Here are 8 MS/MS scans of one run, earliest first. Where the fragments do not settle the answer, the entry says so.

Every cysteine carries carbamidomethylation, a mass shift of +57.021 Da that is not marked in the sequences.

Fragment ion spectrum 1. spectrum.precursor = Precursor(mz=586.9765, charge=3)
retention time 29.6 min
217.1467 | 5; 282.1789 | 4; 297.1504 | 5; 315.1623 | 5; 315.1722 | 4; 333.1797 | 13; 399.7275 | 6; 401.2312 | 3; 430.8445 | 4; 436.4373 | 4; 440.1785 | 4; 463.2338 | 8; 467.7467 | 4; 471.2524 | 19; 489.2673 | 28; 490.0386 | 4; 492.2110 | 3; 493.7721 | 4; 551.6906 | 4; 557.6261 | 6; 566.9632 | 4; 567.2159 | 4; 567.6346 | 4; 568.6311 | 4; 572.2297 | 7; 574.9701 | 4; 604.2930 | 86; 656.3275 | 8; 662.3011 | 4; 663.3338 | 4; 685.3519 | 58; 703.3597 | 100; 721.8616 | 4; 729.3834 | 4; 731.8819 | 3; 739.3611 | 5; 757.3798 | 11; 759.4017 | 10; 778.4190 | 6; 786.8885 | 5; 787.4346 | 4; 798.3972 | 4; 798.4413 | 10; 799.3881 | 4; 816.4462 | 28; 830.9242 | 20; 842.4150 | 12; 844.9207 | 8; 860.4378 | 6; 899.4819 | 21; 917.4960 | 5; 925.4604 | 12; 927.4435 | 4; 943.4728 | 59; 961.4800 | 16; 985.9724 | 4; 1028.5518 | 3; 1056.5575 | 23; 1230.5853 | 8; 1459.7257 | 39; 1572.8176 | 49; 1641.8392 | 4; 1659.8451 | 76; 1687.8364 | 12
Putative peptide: VSITKDDTT[Dehydrated]IVDGVGEK 75%; VSITKDDT[Dehydrated]TIVDGVGEK 10%
Positional isomers that this scan does not fully resolve.
Ion assignments, assuming the first: {"282.18": "b(3)-H2O", "315.16": "y(3)-H2O", "333.18": "y(3)", "463.23": "b(9)-H2O++", "471.25": "y(5)-H2O", "489.27": "y(5)", "604.29": "y(6)", "685.35": "y(7)-H2O", "703.36": "y(7)", "721.86": "y(14)-NH3++", "798.40": "b(16)-NH3++", "798.44": "y(8)-H2O", "816.45": "y(8)", "860.44": "b(8)", "899.48": "y(9)", "925.46": "b(9)-H2O", "943.47": "b(9)", "1056.56": "b(10)", "1230.59": "y(12)", "1459.73": "y(14)", "1572.82": "y(15)", "1641.84": "y(16)-H2O", "1659.85": "y(16)"}

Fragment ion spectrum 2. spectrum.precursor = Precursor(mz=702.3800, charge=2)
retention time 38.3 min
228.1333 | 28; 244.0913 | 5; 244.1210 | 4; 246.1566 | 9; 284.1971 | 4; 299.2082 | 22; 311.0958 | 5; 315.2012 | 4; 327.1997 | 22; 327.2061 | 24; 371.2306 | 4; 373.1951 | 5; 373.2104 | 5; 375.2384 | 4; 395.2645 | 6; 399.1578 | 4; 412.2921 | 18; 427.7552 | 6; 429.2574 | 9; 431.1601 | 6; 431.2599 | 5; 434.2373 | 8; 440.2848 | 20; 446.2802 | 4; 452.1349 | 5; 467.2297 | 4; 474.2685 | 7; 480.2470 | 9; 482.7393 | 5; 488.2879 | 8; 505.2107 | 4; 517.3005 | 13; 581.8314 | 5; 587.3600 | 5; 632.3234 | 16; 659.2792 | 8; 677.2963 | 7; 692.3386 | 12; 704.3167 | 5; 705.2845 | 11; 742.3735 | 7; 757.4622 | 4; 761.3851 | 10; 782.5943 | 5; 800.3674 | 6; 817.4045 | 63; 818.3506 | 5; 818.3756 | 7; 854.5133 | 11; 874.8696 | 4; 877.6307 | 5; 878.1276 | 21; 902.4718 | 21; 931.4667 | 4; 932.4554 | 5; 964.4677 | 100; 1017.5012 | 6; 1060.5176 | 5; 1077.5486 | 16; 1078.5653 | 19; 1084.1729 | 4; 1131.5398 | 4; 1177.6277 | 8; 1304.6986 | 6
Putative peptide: VGAVIFGQDQEIK 99%
Ion assignments: {"228.13": "b(3)", "244.09": "internal-QD", "284.20": "internal-AVI", "299.21": "a(4)", "327.20": "b(4)", "371.23": "y(3)-H2O", "412.29": "a(5)", "440.28": "b(5)", "482.74": "y(8)++", "517.30": "y(4)", "587.36": "b(6)", "632.32": "y(5)", "742.37": "y(6)-H2O", "800.37": "y(7)-NH3", "817.40": "y(7)", "964.47": "y(8)", "1060.52": "y(9)-NH3", "1077.55": "y(9)", "1304.70": "y(12)"}

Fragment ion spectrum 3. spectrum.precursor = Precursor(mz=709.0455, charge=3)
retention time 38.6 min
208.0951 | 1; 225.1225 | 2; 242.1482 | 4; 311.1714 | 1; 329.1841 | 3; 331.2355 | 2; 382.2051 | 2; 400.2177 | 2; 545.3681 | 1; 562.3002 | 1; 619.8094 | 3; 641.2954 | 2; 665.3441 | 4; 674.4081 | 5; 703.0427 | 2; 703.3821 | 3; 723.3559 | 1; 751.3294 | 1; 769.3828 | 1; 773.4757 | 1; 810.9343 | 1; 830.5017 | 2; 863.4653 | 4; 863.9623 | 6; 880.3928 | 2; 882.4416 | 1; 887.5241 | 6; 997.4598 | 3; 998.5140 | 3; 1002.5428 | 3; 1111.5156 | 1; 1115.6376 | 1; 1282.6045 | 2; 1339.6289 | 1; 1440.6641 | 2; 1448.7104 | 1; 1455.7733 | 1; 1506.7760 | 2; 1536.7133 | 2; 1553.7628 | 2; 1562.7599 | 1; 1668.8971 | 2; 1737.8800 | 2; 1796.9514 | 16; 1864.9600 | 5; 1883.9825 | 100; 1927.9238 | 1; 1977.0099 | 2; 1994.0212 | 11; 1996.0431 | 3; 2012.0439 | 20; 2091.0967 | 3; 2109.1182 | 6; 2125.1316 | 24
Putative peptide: IQSAGGRPDQLDGGVETLLAK 99%
Ion assignments: {"225.12": "b(2)-NH3", "242.15": "b(2)", "311.17": "b(3)-H2O", "329.18": "b(3)", "331.24": "y(3)", "382.21": "b(4)-H2O", "400.22": "b(4)", "545.37": "y(5)", "562.30": "b(11)++", "619.81": "b(12)++", "674.41": "y(6)", "703.04": "p-H2O+++", "703.38": "p-NH3+++", "773.48": "y(7)", "830.50": "y(8)", "863.47": "y(17)++", "863.96": "y(17)++ isotope", "882.44": "b(9)", "887.52": "y(9)", "1002.54": "y(10)", "1115.64": "y(11)", "1455.77": "y(14)", "1562.76": "b(16)-H2O", "1668.90": "y(16)", "1796.95": "y(18)", "1883.98": "y(19)", "1994.02": "y(20)-H2O", "2012.04": "y(20)", "2125.13": "p"}

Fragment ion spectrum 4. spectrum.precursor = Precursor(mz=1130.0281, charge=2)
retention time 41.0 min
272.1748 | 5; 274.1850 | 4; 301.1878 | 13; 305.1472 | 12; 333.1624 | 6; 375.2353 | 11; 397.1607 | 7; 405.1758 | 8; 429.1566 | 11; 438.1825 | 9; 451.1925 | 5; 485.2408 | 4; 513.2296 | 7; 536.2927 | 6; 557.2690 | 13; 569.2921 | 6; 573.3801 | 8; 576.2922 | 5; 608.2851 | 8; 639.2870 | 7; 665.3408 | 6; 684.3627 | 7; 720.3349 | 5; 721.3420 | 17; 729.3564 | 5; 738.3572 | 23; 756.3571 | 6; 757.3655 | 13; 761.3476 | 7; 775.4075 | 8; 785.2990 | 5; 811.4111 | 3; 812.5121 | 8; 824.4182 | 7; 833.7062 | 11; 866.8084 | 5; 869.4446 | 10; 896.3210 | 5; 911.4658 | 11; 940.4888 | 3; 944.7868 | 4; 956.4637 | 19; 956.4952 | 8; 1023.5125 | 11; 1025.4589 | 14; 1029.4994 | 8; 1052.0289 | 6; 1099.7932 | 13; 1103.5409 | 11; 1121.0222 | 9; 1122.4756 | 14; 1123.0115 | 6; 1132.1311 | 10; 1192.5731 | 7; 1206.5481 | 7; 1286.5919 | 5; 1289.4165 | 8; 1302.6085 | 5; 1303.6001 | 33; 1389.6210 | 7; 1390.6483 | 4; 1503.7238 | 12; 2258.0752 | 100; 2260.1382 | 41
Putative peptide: TTFYGSVLSPNN[Deamidated]DPTGAFDVR 40%; TTFYGSVLSPN[Deamidated]NDPTGAFDVR 25%
Positional isomers that this scan does not fully resolve.
Ion assignments, assuming the first: {"274.19": "y(2)", "485.24": "a(4)", "513.23": "b(4)", "536.29": "y(4)", "639.29": "b(6)-H2O", "738.36": "b(7)-H2O", "756.36": "b(7)", "869.44": "b(8)", "956.46": "b(9)", "1121.02": "p-H2O++", "1206.55": "y(11)", "1286.59": "y(12)-NH3", "1303.60": "y(12)", "1390.65": "y(13)", "1503.72": "y(14)"}

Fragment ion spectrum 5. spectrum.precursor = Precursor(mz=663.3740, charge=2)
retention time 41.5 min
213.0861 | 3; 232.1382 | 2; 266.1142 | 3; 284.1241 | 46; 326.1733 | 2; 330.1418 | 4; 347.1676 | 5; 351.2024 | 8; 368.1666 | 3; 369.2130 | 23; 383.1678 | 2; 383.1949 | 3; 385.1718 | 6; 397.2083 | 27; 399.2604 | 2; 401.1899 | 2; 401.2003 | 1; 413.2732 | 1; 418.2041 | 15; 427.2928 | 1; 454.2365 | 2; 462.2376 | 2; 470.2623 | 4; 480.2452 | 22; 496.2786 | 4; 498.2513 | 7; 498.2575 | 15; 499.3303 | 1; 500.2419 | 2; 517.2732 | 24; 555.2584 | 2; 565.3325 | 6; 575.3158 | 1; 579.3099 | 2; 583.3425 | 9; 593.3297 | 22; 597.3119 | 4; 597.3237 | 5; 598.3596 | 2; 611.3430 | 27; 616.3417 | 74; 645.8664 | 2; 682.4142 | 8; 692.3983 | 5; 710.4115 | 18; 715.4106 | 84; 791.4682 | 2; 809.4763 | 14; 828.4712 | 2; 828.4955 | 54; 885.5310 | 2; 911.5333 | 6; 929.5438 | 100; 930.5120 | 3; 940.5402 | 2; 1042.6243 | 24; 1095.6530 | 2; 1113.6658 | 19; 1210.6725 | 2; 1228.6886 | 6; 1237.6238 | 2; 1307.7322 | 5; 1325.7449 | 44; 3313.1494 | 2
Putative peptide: PDAITLVVVADGR 99%
Ion assignments: {"213.09": "b(2)", "232.14": "y(2)", "266.11": "b(3)-H2O", "284.12": "b(3)", "330.14": "y(3)-NH3", "347.17": "y(3)", "369.21": "a(4)", "397.21": "b(4)", "399.26": "internal-AITL", "401.20": "internal-DAIT", "413.27": "internal-TLVV", "418.20": "y(4)", "427.29": "internal-ITLV", "470.26": "a(5)", "480.25": "b(5)-H2O", "498.26": "b(5)", "500.24": "y(5)-NH3", "517.27": "y(5)", "583.34": "a(6)", "593.33": "b(6)-H2O", "611.34": "b(6)", "616.34": "y(6)", "682.41": "a(7)", "692.40": "b(7)-H2O", "710.41": "b(7)", "715.41": "y(7)", "791.47": "b(8)-H2O", "809.48": "b(8)", "828.50": "y(8)", "911.53": "y(9)-H2O", "929.54": "y(9)", "1042.62": "y(10)", "1095.65": "y(11)-H2O", "1113.67": "y(11)", "1210.67": "y(12)-H2O", "1228.69": "y(12)", "1325.74": "p"}

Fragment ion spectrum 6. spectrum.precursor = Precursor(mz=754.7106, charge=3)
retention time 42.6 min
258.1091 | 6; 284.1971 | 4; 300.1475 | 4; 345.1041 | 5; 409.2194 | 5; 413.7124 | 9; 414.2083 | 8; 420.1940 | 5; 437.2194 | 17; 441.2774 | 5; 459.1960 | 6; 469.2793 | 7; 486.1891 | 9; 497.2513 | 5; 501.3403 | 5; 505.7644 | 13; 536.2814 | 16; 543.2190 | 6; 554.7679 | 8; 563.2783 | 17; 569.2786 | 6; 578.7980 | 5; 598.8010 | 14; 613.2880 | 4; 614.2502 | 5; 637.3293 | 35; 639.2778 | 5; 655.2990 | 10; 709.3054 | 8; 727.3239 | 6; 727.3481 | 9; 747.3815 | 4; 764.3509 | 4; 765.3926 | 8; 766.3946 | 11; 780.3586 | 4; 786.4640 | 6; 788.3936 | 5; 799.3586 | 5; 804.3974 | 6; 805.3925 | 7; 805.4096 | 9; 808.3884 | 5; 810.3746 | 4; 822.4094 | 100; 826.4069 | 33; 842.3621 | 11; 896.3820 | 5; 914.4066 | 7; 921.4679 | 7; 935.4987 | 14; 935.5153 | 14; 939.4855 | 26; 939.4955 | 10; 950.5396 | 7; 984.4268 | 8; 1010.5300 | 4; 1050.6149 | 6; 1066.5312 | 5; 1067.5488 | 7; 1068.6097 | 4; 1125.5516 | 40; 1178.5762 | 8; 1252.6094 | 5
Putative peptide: VIAGGANN[Deamidated]QLADAMIGQTVFDR 35%; VIAGGAN[Deamidated]NQLADAMIGQTVFDR 35%; VIAGGANNQ[Deamidated]LADAMIGQTVFDR 25%
Positional isomers that this scan does not fully resolve.
Ion assignments, assuming the first: {"258.11": "internal-ADA", "284.20": "b(3)", "420.19": "y(3)-NH3", "437.22": "y(3)", "469.28": "b(6)", "536.28": "y(4)", "569.28": "y(10)++", "637.33": "y(5)", "747.38": "y(6)-H2O", "765.39": "y(6)", "804.40": "y(7)-H2O", "805.39": "y(7)-NH3", "808.39": "b(9)-H2O", "822.41": "y(7)", "826.41": "b(9)", "921.47": "b(10)-H2O", "935.50": "y(8)", "939.49": "b(10)", "1010.53": "b(11)", "1066.53": "y(9)", "1125.55": "b(12)", "1178.58": "b(13)-H2O", "1252.61": "y(11)"}

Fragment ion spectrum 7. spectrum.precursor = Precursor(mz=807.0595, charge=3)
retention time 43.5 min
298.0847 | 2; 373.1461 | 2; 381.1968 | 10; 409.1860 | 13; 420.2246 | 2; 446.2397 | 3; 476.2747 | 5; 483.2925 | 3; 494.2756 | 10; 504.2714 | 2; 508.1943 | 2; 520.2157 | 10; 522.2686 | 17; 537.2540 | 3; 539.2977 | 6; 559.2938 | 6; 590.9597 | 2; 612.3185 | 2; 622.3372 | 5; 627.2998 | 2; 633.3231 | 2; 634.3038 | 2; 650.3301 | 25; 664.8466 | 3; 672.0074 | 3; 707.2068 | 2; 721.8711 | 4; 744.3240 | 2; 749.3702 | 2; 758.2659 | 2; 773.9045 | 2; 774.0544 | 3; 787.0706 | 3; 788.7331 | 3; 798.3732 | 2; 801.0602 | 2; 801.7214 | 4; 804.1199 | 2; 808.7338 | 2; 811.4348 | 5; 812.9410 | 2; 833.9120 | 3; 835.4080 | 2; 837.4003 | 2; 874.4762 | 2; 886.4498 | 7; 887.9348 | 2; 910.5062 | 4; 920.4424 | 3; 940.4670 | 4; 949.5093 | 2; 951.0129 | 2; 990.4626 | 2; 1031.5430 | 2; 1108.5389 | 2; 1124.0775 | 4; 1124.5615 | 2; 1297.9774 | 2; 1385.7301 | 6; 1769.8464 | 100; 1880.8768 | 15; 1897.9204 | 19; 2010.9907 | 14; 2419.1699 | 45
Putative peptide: GFGFIQPDN[Deamidated]GGGDVFVHISAVER 85%
Ion assignments: {"409.19": "b(4)", "446.24": "internal-GFIQ", "494.28": "a(5)", "522.27": "b(5)", "622.34": "a(6)", "650.33": "b(6)", "664.85": "y(12)++", "721.87": "y(14)++", "801.06": "p-H2O+++", "811.43": "y(7)", "910.51": "y(8)", "940.47": "y(18)-H2O++", "1385.73": "y(13)", "1769.85": "y(17)", "1880.88": "y(18)-NH3", "1897.92": "y(18)", "2010.99": "y(19)", "2419.17": "p"}

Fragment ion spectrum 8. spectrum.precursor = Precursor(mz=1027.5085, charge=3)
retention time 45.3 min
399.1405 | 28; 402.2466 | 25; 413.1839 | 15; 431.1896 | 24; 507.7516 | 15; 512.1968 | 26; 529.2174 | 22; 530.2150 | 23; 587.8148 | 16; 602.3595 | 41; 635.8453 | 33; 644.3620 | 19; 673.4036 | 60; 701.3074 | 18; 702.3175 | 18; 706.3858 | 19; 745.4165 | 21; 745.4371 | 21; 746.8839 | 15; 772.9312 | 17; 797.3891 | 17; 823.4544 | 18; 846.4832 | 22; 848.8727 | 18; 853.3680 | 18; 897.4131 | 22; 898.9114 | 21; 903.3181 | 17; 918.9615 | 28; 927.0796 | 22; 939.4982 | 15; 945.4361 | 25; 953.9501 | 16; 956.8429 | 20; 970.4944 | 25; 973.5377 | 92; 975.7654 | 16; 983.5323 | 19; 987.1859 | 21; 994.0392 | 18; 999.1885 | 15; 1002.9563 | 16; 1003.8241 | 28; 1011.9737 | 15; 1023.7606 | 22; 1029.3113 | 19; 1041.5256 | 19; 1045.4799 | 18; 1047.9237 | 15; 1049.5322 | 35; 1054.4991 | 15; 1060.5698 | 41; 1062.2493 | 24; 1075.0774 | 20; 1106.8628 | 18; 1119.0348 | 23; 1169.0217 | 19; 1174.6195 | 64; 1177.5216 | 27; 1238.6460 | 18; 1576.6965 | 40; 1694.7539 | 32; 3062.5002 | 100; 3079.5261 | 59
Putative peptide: N[Deamidated]DGQITATSYEANATGVVLNSGATAASILNR 55%; NDGQ[Deamidated]ITATSYEANATGVVLNSGATAASILNR 30%
Positional isomers that this scan does not fully resolve.
Ion assignments, assuming the first: {"402.25": "y(3)", "512.20": "b(5)-NH3", "529.22": "b(5)", "587.81": "y(12)++", "602.36": "y(5)", "635.85": "y(13)-NH3++", "644.36": "y(13)++", "673.40": "y(6)", "701.31": "b(7)", "973.54": "y(10)", "1060.57": "y(11)", "1174.62": "y(12)", "1694.75": "b(17)"}

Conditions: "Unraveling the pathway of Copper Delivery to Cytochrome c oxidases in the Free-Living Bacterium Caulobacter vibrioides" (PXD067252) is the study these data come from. Taxonomy: Caulobacter vibrioides NA1000. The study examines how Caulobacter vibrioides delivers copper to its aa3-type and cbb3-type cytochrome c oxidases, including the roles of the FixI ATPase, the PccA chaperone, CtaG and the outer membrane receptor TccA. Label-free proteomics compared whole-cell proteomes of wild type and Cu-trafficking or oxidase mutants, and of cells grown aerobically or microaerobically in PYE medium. The sample: strain: NA1000; material: whole cells. Peptides were generated by digestion with trypsin. What were the spectra measured on? timsTOF Pro.